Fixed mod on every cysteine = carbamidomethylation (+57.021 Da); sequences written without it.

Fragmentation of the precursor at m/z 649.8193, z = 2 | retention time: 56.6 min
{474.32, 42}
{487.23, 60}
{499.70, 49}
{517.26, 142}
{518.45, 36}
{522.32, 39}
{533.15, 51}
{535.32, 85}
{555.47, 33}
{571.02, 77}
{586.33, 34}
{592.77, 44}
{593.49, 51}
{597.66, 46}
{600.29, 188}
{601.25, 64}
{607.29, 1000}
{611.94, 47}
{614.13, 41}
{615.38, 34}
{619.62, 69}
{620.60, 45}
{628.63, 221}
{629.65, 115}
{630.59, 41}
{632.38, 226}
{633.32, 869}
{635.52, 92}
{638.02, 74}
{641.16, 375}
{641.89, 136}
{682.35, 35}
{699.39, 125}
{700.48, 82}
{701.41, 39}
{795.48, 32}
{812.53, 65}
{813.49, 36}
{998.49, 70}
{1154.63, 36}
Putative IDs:
1) NADWIVGMHQK: 99%
Mass error: +0.2 ppm
Explained intensity: 19%
Cleavages seen: 2 of 10
Species: Bacillus subtilis
Peak assignments: {"b4": 487.23, "y5 or b5": 600.29, "prec-H2O++": 641.16, "y6 or b6": 699.39, "y7-NH3": 795.48, "y7": 812.53, "y7 M+1": 813.49, "y8": 998.49}

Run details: Sample source (organism): Bacillus subtilis subsp. subtilis str. 168. The sample: strain: 168 trp+; material: cells; extract: Lys-C digest; method: LTQ Orbitrap Elite, CID. Dissociation method: CID. Expect fragment mass errors of up to 0.5 m/z.